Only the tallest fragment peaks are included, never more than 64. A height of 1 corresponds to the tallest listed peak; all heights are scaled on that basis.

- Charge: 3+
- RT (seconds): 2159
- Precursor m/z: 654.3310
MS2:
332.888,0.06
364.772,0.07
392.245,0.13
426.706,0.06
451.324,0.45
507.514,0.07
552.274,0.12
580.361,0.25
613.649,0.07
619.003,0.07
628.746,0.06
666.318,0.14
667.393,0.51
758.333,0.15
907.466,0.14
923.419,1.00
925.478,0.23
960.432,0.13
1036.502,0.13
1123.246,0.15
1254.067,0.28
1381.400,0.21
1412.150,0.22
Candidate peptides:
1) [+304.2071]-SC[+57.0215]NEQIEESEK[+304.2071], confident
Calculated monoisotopic mass: 1959.9705 Da | Mass error: +0.4 ppm | Intensity explained: 66% | Backbone bonds with an ion: 8 of 10 | Protein: Protein SCAF11 (SCAF11, Q99590) | Order not shown by the fragments: E4-Q5
Matched peaks:
451.324	y1 +K[+304.2071]
580.361	y2 +E
667.393	y3 +S
925.478	y5 +EE
392.245	b1 +[+304.2071]-S
552.274	b2 +C[+57.0215]
666.318	b3 +N
923.419	b5 +EQ
1036.502	b6 +I
907.466	y5-H2O

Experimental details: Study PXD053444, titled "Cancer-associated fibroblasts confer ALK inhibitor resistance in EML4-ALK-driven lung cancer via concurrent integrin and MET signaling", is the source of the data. Source organism: Homo sapiens. The proteins underwent trypsin digestion. For these measurements the instrument was Q Exactive.